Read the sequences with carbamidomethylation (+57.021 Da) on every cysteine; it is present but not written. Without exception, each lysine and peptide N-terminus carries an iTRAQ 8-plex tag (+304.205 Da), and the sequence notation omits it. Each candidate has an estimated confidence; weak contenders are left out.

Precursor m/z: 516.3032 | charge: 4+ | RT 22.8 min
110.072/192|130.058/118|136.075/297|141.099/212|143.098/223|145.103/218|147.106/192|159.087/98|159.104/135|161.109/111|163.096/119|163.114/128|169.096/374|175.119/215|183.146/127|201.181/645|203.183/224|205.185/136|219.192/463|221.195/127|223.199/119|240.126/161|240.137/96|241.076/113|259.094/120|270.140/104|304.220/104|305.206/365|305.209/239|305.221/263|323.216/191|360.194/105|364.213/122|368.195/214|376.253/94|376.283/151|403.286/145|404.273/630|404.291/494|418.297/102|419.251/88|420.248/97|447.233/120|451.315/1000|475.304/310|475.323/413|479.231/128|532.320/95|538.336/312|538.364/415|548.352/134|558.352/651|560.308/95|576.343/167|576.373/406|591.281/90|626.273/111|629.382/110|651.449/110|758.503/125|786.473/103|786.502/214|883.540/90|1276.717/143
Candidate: VATPLPAAQEELSK
Estimated confidence: 90%
Other contenders: none
Mods: only the fixed ones
Theoretical neutral mass: 2061.1931 Da
Precursor mass error: -4.6 ppm
Intensity explained: 29%
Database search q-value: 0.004
Neutral mass: 2061.184 Da
Order not shown by the fragments: P4-L5, A7-S13
Fragment ions:
* 368.195 = internal-PAAQ
* 376.283 = a1
* 404.273 = b1
* 451.315 = y1
* 475.323 = b2
* 558.352 = b3-H2O
* 576.373 = b3
* 758.503 = a5
* 786.502 = b5
* 883.540 = b6
* 1276.717 = y9

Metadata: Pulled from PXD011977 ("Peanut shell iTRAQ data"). Species: Arachis hypogaea. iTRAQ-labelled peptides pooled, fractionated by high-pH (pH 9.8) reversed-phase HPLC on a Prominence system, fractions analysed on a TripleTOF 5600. Conditions of this sample: run type: fraction series; material: shell; extract: high-pH reversed-phase peptide fraction; itraq channels: mixed treatment conditions. The protease here was trypsin. The data come from TripleTOF 5600.